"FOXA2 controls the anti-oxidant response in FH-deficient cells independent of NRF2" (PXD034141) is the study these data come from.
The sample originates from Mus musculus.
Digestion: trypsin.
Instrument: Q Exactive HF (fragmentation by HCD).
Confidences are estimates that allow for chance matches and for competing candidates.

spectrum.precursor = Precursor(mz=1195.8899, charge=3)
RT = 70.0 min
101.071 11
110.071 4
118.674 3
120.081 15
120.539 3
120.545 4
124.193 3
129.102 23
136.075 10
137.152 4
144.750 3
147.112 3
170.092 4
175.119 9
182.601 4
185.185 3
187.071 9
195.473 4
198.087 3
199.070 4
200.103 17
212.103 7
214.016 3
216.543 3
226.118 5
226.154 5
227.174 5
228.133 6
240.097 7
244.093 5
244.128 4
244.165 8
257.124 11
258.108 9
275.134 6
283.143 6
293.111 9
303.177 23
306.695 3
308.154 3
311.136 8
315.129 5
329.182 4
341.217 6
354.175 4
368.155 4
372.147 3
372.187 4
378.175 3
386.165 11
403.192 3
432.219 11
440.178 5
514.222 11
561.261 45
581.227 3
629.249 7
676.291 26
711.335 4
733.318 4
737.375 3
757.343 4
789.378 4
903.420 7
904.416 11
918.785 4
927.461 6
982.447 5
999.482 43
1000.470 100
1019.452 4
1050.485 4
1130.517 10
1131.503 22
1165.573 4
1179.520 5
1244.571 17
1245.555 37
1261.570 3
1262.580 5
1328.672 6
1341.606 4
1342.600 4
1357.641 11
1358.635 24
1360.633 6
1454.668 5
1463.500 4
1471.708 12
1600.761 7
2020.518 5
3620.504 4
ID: ADAQQN[Deamidated]KFNKDQQSAFYEILNMPNLN[Deamidated]EEQR
Confidence: probable, 95%
Modifications: deamidation on N6 and deamidation on N26 | Error: +0.0 ppm | Intensity explained: 68% | Backbone bonds with an ion: 21 of 29 | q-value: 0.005 | Protein: Immunoglobulin G-binding protein A (spa, P38507) | Protein positions: 93-122 | Observed mass: 3584.648 Da | Stretches of unproven order: A1-D2, N9-D11, Q12-Y17
Fragment ions:
  101.071 immonium Q
  120.081 immonium F
  136.075 immonium Y
  175.119 y1+
  187.071 b2+
  200.103 int AQ
  212.103 int PN
  227.174 int IL
  228.133 int LN
  240.097 b3-H2O+
  244.093 int QN[Deamidated]
  244.128 int N[Deamidated]K
  257.124 int QQ
  258.108 b3+
  283.143 int FY-CO
  293.111 int YE
  303.177 y2+
  311.136 int FY
  315.129 int DAQ
  341.217 int ILN
  368.155 b4-H2O+
  372.187 int QN[Deamidated]K
  386.165 b4+
  432.219 y3+
  440.178 int FYE
  514.222 b5+
  561.261 y4+
  629.249 b6+
  676.291 y5+
  757.343 b7+
  789.378 y6+
  903.420 y7+
  904.416 b8+
  982.447 y8-H2O+
  1000.470 y8+
  1131.503 y9+
  1244.571 b11-NH3+
  1245.555 y10+
  1261.570 b11+
  1341.606 y22++
  1358.635 y11+
  1454.668 y12-NH3+
  1471.708 y12+
  1600.761 y13+